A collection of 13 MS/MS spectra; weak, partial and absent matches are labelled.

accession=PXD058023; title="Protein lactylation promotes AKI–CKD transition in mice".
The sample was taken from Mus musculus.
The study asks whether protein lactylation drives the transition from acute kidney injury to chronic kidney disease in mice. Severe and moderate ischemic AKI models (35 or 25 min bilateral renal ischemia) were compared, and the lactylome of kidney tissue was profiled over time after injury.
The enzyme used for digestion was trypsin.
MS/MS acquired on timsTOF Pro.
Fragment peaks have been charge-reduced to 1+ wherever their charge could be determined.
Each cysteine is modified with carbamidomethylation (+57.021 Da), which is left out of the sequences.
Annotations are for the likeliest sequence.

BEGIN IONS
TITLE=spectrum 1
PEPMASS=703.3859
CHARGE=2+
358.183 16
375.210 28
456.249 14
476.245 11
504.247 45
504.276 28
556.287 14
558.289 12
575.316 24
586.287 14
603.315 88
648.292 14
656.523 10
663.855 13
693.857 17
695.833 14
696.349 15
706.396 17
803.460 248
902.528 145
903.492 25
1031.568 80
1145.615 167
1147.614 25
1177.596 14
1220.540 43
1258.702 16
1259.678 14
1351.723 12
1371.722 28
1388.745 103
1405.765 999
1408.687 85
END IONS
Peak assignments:
504.276  y4+
803.460  y6+ +VK[Lactyl]
902.528  y7+ +V
1031.568  y8+ +E
1145.615  y9+ +N
1258.702  y10+ +I
375.210  b3+ +FIN
504.247  b4+ +E
603.315  b5+ +V
1259.678  b10+
358.183  b3-NH3+
586.287  b5-NH3+
575.316  a5+
1405.765  prec+
456.249  internal INEV
558.289  internal K[Lactyl]QTQ
Possible sequences:
#1 FINEVVK[Lactyl]QTQK (85%)
Mods: lactylation on K7

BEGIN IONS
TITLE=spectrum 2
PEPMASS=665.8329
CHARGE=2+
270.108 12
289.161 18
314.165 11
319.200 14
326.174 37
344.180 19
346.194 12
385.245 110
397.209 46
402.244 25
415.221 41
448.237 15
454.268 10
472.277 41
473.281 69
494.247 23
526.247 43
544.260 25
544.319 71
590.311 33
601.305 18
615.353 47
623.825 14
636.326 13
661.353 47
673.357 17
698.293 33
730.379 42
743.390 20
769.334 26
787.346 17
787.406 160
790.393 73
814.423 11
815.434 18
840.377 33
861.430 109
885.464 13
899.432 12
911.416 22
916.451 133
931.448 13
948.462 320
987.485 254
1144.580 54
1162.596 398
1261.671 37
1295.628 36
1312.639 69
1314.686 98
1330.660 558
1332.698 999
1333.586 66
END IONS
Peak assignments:
289.161  y2+ +NR
402.244  y3+ +L
473.281  y4+ +A
544.319  y5+ +A
615.353  y6+ +A
730.379  y7+ +D
787.406  y8+ +G
916.451  y9+ +E
987.485  y10+ +A
494.247  y10++
601.305  y11++ +K[hydroxyisobutyryl]
344.180  b2+ +EK[hydroxyisobutyryl]
415.221  b3+ +A
544.260  b4+ +E
787.346  b7+ +GDA
899.432  y9-NH3+
326.174  b2-H2O+
397.209  b3-H2O+
526.247  b4-H2O+
698.293  b6-H2O+
769.334  b7-H2O+
840.377  b8-H2O+
911.416  b9-H2O+
1330.660  prec+
Possible sequences:
#1 EK[hydroxyisobutyryl]AEGDAAALNR (90%)
Mods: hydroxyisobutyrylation on K2

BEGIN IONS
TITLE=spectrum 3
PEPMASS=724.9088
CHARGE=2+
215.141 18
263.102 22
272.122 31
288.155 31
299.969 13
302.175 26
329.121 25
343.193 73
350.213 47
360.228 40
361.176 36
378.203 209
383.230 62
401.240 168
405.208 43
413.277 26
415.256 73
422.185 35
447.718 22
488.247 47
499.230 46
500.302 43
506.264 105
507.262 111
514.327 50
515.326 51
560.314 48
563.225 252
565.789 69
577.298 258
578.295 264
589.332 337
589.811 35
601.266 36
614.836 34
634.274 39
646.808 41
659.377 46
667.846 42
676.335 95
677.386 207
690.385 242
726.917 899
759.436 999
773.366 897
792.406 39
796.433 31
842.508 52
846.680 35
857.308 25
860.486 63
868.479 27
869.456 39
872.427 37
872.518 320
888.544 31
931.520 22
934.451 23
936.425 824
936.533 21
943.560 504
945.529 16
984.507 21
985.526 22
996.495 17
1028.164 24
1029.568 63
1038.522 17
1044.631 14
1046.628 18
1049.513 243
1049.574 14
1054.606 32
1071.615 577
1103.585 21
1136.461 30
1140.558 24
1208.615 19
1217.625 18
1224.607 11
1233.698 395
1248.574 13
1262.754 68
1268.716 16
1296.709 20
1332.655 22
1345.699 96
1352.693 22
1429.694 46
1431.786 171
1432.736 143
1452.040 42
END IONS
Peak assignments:
405.208  y3+ +ETR
589.332  y5+ +AL
759.436  y7+ +GI
872.518  y8+ +I
943.560  y9+ +A
1071.615  y10+ +Q
378.203  b2+ +YK[hydroxyisobutyryl]
506.264  b3+ +Q
577.298  b4+ +A
690.385  b5+ +I
860.486  b7+ +GI
931.520  b8+ +A
343.193  y6-NH3++
1268.716  y11-NH3+
361.176  b2-NH3+
488.247  b3-H2O+
350.213  a2+
Possible sequences:
#1 YK[hydroxyisobutyryl]QAIGIALETR (90%)
Mods: hydroxyisobutyrylation on K2

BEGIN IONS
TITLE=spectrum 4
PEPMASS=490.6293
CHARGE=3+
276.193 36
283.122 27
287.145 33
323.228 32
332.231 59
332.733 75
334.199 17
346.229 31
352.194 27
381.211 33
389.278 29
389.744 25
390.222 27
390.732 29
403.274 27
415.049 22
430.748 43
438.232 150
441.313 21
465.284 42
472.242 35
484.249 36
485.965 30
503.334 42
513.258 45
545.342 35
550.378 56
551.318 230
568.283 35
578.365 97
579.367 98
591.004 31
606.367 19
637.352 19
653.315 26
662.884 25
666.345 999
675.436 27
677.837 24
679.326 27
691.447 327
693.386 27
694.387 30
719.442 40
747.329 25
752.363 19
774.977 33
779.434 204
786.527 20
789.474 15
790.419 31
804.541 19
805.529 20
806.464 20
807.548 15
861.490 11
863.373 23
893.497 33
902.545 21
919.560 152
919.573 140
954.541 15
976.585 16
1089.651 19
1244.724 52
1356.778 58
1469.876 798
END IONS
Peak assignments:
381.211  y3+ +YAK
438.232  y4+ +G
551.318  y5+ +L
666.345  y6+ +D
779.434  y7+ +I
390.222  y7++
1356.778  y11+
578.365  b4+
691.447  b5+ +I
346.229  b5++
804.541  b6+ +I
919.560  b7+ +D
1089.651  b9+ +LG
545.342  b9++
786.527  b6-H2O+
902.545  b7-NH3+
1469.876  prec+
465.284  internal IHK[hydroxyisobutyryl]
Possible sequences:
#1 LIHK[hydroxyisobutyryl]IIDLGYAK (90%)
Mods: hydroxyisobutyrylation on K4

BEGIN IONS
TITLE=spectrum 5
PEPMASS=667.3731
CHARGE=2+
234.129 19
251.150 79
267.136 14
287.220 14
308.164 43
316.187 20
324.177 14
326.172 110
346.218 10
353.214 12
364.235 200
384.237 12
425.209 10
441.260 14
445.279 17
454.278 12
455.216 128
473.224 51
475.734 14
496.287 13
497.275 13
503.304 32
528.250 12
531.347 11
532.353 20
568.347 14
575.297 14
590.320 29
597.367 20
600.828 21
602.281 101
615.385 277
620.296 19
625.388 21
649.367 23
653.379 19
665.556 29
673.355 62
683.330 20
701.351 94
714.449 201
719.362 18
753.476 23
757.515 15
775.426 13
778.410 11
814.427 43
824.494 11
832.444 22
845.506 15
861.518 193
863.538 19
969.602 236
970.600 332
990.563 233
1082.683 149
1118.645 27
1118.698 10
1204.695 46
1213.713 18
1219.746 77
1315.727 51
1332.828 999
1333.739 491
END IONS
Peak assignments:
445.279  y4+
615.385  y6+ +LG
714.449  y7+ +V
861.518  y8+ +F
990.563  y9+ +E
1204.695  y10+ +K[hydroxyisobutyryl]
473.224  b3+ +EK[hydroxyisobutyryl]E
620.296  b4+ +F
719.362  b5+ +V
832.444  b6+ +L
326.172  b2-H2O+
455.216  b3-H2O+
602.281  b4-H2O+
701.351  b5-H2O+
814.427  b6-H2O+
316.187  a2+
1333.739  prec+
590.320  internal K[hydroxyisobutyryl]EFV
Possible sequences:
#1 EK[hydroxyisobutyryl]EFVLGNLAK (90%)
Mods: hydroxyisobutyrylation on K2

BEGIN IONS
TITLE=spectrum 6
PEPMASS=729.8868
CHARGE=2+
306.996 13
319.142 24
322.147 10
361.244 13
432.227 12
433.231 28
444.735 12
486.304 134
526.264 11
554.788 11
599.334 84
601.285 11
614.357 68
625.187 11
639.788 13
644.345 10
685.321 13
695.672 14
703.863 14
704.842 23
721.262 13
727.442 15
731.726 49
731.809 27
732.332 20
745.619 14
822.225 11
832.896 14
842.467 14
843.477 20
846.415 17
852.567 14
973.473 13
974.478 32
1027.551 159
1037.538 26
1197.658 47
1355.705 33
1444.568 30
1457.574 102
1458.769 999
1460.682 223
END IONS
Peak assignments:
486.304  y3+ +PK[hydroxyisobutyryl]R
614.357  y4+ +Q
727.442  y5+ +I
842.467  y6+ +D
1027.551  y8+ +GQ
1197.658  y10+ +GI
599.334  y10++
319.142  b3+ +NFG
432.227  b4+ +I
732.332  b7+ +GQD
973.473  b9+ +IQ
1458.769  prec+
Possible sequences:
#1 NFGIGQDIQPK[hydroxyisobutyryl]R (85%)
Mods: hydroxyisobutyrylation on K11

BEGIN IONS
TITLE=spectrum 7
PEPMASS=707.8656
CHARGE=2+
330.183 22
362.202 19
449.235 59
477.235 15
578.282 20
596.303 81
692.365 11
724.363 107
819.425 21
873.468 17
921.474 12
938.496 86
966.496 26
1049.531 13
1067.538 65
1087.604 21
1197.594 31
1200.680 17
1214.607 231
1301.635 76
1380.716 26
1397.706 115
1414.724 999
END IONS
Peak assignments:
362.202  y3+ +NTK
449.235  y4+ +S
596.303  y5+ +F
724.363  y6+ +Q
938.496  y7+ +K[hydroxyisobutyryl]
1067.538  y8+ +E
1214.607  y9+ +F
1301.635  y10+ +S
477.235  b4+
819.425  b6+ +K[hydroxyisobutyryl]Q
966.496  b7+ +F
921.474  y7-NH3+
1049.531  y8-H2O+
330.183  b3-H2O+
1414.724  prec+
578.282  internal SFEK[hydroxyisobutyryl]
Possible sequences:
#1 ISFEK[hydroxyisobutyryl]QFSNTK (90%)
Mods: hydroxyisobutyrylation on K5

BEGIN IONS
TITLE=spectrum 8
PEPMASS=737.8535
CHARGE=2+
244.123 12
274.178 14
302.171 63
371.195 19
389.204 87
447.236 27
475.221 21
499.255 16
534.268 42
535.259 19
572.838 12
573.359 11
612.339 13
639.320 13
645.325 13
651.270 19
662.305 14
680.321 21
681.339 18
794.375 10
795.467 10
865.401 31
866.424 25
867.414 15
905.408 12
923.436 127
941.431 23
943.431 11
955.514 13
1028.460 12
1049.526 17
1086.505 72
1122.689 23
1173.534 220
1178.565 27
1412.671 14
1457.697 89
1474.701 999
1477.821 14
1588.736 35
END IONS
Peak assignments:
447.236  y3+ +WNK
534.268  y4+ +S
681.339  y5+ +F
866.424  y7+ +AN
923.436  y8+ +G
1086.505  y9+ +Y
1173.534  y10+ +S
302.171  b2+ +SK[hydroxyisobutyryl]
389.204  b3+ +S
680.321  b6+ +YGA
794.375  b7+ +N
941.431  b8+ +F
1028.460  b9+ +S
371.195  b3-H2O+
662.305  b6-H2O+
274.178  a2+
1474.701  prec+
Possible sequences:
#1 SK[hydroxyisobutyryl]SYGANFSWNK (90%)
Mods: hydroxyisobutyrylation on K2

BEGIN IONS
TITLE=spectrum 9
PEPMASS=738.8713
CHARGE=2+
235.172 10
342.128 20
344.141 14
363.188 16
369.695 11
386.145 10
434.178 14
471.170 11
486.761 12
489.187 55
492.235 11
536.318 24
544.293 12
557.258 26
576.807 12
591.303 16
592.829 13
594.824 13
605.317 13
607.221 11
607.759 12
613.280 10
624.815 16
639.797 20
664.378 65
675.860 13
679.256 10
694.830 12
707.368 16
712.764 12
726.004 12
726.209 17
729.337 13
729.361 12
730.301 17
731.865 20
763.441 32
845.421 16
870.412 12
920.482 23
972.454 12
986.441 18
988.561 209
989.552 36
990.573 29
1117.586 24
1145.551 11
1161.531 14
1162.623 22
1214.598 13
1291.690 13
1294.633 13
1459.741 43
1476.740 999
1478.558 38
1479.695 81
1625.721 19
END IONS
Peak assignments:
536.318  y3+ +K[hydroxyisobutyryl]FR
664.378  y4+ +Q
763.441  y5+ +V
988.561  y7+ +PQ
1117.586  y8+ +E
489.187  b4+
342.128  b3-H2O+
471.170  b4-H2O+
1476.740  prec+
Possible sequences:
#1 EETEPQVQK[hydroxyisobutyryl]FR (90%)
Mods: hydroxyisobutyrylation on K9

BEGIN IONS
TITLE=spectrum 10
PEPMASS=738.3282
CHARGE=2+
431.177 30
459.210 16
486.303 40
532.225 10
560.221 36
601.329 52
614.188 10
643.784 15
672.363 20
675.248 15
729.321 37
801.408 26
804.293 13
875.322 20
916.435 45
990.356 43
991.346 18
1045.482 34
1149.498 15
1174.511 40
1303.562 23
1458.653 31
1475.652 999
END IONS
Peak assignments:
486.303  y3+ +PK[hydroxyisobutyryl]R
601.329  y4+ +D
672.363  y5+ +A
801.408  y6+ +E
916.435  y7+ +D
1045.482  y8+ +E
1174.511  y9+ +E
1303.562  y10+ +E
431.177  b4+
560.221  b5+ +E
675.248  b6+ +D
804.293  b7+ +E
875.322  b8+ +A
990.356  b9+ +D
643.784  y10-NH3++
532.225  a5+
729.321  prec-H2O++
1475.652  prec+
Possible sequences:
#1 TAEEEDEADPK[hydroxyisobutyryl]R (90%)
Mods: hydroxyisobutyrylation on K11

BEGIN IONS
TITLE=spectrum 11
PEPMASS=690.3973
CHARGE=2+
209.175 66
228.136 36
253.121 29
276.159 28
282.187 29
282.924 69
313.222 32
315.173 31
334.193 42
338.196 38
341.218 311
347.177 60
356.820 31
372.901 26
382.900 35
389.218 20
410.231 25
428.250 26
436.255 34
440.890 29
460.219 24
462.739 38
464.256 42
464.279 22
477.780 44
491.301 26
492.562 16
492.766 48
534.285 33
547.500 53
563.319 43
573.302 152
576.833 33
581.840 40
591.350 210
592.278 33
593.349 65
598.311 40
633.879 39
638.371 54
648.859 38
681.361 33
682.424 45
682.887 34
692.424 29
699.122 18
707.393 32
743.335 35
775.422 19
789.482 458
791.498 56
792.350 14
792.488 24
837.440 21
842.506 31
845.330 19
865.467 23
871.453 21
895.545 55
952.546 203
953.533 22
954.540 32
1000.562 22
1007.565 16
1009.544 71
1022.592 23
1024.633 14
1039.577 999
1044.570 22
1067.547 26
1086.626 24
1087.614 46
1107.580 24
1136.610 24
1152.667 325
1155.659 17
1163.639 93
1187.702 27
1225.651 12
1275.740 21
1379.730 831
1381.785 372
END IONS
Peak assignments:
591.350  y4+
789.482  y6+ +VV
952.546  y7+ +Y
1039.577  y8+ +S
1152.667  y9+ +I
576.833  y9++
228.136  b2+ +NL
341.218  b3+ +I
428.250  b4+ +S
573.302  b5-H2O+
1086.626  b9-H2O+
313.222  a3+
Possible sequences:
#1 NLISYVVTK[hydroxyisobutyryl]TR (90%)
Mods: hydroxyisobutyrylation on K9

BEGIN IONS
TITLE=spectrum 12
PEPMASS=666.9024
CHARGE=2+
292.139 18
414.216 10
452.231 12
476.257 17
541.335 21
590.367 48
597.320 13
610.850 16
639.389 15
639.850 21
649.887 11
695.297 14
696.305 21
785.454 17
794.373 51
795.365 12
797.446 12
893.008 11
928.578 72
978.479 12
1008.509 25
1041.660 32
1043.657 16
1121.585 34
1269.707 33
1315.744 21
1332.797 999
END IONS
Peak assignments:
928.578  y7+
1041.660  y8+ +L
292.139  b3+ +GPH
476.257  b5+ +LA
785.454  b7-H2O+
1332.797  prec+
Possible sequences:
#1 GPHLAK[hydroxyisobutyryl]LELIR (35%)

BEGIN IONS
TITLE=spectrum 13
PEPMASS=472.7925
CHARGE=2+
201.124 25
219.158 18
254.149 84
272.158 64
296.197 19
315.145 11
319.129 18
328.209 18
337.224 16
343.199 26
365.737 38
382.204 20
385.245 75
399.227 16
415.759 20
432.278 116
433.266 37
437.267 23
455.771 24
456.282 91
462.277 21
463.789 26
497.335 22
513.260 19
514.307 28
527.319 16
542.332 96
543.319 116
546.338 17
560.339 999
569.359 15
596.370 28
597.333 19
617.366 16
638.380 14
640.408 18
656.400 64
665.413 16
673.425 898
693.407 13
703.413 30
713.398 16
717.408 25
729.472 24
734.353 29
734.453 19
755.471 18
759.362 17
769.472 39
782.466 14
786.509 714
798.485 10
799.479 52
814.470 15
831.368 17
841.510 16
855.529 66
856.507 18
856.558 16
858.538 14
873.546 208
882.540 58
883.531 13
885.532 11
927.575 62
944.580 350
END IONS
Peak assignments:
432.278  y3+ +K[hydroxyisobutyryl]AK
560.339  y4+ +Q
673.425  y5+ +I
786.509  y6+ +L
873.546  y7+ +S
437.267  y7++
272.158  b3+ +ASL
385.245  b4+ +I
798.485  b7+ +QK[hydroxyisobutyryl]A
201.124  y2-NH3+
542.332  y4-H2O+
543.319  y4-NH3+
656.400  y5-NH3+
769.472  y6-NH3+
855.529  y7-H2O+
856.507  y7-NH3+
254.149  b3-H2O+
463.789  prec-H2O++
944.580  prec+
343.199  internal QK[hydroxyisobutyryl]
456.282  internal IQK[hydroxyisobutyryl]
527.319  internal IQK[hydroxyisobutyryl]A
Possible sequences:
#1 ASLIQK[hydroxyisobutyryl]AK (85%)
Mods: hydroxyisobutyrylation on K6